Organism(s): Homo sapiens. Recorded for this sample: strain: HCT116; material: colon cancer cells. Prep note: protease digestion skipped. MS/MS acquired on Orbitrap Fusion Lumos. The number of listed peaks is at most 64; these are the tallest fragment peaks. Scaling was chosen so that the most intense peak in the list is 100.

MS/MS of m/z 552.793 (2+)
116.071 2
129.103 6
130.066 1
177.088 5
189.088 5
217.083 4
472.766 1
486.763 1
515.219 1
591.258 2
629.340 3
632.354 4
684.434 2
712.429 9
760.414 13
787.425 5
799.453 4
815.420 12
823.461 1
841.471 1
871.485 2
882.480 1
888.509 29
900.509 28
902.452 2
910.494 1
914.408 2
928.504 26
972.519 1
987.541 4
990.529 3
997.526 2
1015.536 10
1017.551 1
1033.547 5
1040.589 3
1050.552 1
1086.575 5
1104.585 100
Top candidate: SEKQRWISA
Certainty: 99%
Calculated mass: 1103.5724 Da | Share of listed intensity explained: 83% | Protein: Rho guanine nucleotide exchange factor 19 (ARHGEF19, Q8IW93) | Organism: Homo sapiens
Matched peaks:
y2	177.088
y5	632.354
y6	760.414
y7	888.509
y8	1017.551
b2	217.083
b5	629.340
b6	815.420
b7	928.504
b8	1015.536
y7-17	871.485
b7-18	910.494
b8-18	997.526
a2	189.088
a6	787.425
a7	900.509
a8	987.541
precursor	1104.585